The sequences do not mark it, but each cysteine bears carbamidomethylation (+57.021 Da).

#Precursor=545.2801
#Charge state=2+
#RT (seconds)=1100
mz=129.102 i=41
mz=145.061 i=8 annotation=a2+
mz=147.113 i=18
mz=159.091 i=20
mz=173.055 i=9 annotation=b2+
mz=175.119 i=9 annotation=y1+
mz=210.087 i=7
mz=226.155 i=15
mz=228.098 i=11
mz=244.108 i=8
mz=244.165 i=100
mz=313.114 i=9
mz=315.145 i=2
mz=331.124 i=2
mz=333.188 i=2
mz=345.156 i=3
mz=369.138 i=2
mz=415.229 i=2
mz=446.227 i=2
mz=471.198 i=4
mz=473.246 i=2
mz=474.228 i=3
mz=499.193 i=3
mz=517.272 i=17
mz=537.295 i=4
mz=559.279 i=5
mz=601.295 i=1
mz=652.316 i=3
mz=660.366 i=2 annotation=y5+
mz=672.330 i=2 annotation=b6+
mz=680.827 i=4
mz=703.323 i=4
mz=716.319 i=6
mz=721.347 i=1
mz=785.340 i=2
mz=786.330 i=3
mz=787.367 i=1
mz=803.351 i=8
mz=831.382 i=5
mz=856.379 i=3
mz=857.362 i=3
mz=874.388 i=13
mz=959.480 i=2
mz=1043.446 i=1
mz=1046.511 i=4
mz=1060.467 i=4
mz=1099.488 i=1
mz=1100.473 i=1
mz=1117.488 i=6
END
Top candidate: GDEKELDKR (prob. 90%)
Formula: C44H76N14O18 | Calculated monoisotopic mass: 1088.5462 Da | Error: -0.5 ppm | Taxon: Homo sapiens | Observed mass: 1088.546 Da

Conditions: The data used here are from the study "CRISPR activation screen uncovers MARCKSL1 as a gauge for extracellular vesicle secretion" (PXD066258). Taxon: Homo sapiens. TurboID streptavidin pull-down gel bands; reduction, alkylation, in-gel trypsin digestion. Peptides were generated by digestion with trypsin. How were the ions fragmented? By HCD.